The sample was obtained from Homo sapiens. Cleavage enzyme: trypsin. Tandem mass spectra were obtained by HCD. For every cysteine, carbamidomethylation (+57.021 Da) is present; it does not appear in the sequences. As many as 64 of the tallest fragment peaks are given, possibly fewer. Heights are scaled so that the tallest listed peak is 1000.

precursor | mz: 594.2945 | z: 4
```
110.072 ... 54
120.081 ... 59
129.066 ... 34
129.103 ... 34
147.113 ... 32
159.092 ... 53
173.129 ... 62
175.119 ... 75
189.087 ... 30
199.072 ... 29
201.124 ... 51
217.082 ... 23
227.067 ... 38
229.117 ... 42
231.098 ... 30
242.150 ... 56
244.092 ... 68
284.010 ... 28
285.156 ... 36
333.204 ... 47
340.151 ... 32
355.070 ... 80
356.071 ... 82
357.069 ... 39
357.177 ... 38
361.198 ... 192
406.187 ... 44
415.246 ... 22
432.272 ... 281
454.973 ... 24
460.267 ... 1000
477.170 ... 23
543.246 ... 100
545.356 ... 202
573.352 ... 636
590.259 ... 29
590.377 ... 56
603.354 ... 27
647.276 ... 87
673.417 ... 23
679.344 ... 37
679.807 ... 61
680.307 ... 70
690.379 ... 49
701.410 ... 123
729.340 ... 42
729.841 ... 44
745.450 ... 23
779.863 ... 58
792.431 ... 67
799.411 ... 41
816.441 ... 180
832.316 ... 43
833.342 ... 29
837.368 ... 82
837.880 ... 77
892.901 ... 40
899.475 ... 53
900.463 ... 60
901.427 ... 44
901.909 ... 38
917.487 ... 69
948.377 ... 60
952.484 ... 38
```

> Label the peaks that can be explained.
immonium H 110.07
immonium F 120.08
int(TV-CO) 173.13
y1 175.12
int(DT-CO) 189.09
int(DT-H2O) 199.07
int(TV) 201.12
int(DT) 217.08
int(VE) 229.12
int(LQ) 242.15
int(QD) 244.09
a3 333.20
int(LQD) 357.18
b3 361.20
y3 406.19
a4 432.27
b4 460.27
y4 543.25
a5 545.36
b5 573.35
a6 673.42
y10^2 679.81
y10^2+i 680.31
b6 701.41
y11^2 729.34
y11^2+i 729.84
y12^2 779.86
b7-NH3 799.41
b7 816.44
y6 832.32
y14-NH3^2 892.90
b8-H2O 899.48
b8-NH3 900.46
b8 917.49

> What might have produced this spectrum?
RGFVLQDTVEQLRCEHCAR
Confidence: very strong, 99%
Alternatives: none